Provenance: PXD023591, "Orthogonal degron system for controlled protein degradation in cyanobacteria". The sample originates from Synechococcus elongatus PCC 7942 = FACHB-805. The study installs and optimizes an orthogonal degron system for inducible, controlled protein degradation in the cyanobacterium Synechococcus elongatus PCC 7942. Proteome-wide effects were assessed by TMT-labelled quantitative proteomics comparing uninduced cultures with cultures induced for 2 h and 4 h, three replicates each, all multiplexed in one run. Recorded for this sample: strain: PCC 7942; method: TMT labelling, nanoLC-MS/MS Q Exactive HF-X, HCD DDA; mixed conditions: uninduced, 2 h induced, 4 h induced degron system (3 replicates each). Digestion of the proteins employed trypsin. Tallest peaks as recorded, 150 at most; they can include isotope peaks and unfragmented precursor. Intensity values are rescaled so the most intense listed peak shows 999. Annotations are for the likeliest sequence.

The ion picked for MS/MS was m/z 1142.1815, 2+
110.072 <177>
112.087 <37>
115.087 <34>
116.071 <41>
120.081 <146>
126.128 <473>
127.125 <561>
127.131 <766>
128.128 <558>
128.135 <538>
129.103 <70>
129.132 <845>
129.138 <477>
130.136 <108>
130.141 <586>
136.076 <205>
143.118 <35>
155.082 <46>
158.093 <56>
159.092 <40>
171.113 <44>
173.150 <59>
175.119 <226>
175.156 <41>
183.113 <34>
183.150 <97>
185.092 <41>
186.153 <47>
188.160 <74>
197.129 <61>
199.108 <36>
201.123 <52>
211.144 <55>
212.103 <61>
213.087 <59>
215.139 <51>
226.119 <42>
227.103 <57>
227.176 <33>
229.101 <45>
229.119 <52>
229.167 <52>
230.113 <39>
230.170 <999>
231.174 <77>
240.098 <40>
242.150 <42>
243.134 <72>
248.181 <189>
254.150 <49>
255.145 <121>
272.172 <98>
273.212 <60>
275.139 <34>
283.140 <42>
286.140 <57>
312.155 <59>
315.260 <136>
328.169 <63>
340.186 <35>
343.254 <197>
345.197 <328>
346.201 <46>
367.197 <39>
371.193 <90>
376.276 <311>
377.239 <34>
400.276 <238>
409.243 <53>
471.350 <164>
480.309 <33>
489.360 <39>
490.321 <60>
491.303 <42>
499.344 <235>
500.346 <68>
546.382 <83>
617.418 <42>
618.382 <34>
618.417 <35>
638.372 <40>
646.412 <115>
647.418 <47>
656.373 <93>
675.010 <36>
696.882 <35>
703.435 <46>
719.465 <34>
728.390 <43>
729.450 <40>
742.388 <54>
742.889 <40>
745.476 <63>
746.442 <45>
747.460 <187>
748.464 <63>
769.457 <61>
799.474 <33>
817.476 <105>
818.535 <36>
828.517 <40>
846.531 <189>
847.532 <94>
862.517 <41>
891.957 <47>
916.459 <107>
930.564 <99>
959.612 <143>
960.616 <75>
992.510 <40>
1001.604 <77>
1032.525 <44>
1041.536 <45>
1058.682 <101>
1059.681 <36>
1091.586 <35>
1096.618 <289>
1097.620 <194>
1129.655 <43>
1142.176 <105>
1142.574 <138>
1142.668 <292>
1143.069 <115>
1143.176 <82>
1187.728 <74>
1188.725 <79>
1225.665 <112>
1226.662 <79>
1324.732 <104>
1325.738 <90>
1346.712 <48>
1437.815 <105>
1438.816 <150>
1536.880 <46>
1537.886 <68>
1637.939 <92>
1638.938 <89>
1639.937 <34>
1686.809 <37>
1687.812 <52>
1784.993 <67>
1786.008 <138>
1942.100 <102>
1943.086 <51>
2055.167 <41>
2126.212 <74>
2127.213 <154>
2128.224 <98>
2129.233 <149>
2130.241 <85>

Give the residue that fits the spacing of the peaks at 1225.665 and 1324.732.
Here the gap is 99.067, a match for valine (V) with its residue mass of 99.068.

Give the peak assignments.
112.087 -> R-NH3 immonium | 120.081 -> F immonium | 126.128 -> tag reporter | 127.125 -> tag reporter | 127.131 -> tag reporter | 128.128 -> tag reporter | 128.135 -> tag reporter | 129.132 -> tag reporter | 129.138 -> tag reporter | 130.136 -> tag reporter | 130.141 -> tag reporter | 158.093 -> y1-NH3 | 175.119 -> y1 | 230.170 -> tag ion | 231.174 -> tag ion M+1 | 255.145 -> y2-NH3 | 272.172 -> y2 | 315.260 -> a1 | 328.169 -> internal PMV | 343.254 -> b1 | 400.276 -> b2 | 471.350 -> a3 | 499.344 -> b3 | 500.346 -> b3 M+1 | 618.417 -> a4 | 646.412 -> b4 | 647.418 -> b4 M+1 | 656.373 -> y6 | 719.465 -> a5 | 729.450 -> b5-H2O | 747.460 -> b5 | 748.464 -> b5 M+1 | 769.457 -> y7 | 818.535 -> a6 | 828.517 -> b6-H2O | 846.531 -> b6 | 847.532 -> b6 M+1 | 959.612 -> b7 | 960.616 -> b7 M+1 | 1058.682 -> b8 | 1059.681 -> b8 M+1 | 1096.618 -> y10 | 1097.620 -> y10 M+1 | 1142.176 -> parent^2 | 1187.728 -> b9 | 1188.725 -> b9 M+1 | 1225.665 -> y11 | 1226.662 -> y11 M+1 | 1324.732 -> y12 | 1325.738 -> y12 M+1 | 1437.815 -> y13 | 1438.816 -> y13 M+1 | 1536.880 -> y14 | 1537.886 -> y14 M+1 | 1637.939 -> y15 | 1638.938 -> y15 M+1 | 1639.937 -> y15 M+2 | 1784.993 -> y16 | 1786.008 -> y16 M+1

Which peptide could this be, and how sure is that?
[+229.1629]-LGVFTVLVEPMVLPSSLPR [90%]

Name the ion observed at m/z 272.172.
m/z 272.172 is labelled y2, which refers to the last 2 residues (PR), charge 1+.

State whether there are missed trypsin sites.
It has none.

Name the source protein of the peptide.
HAD-superfamily phosphatase subfamily IIIA (Synpcc7942_2396, Q31KJ3), residues 132 to 150 (shared; other genes: 1).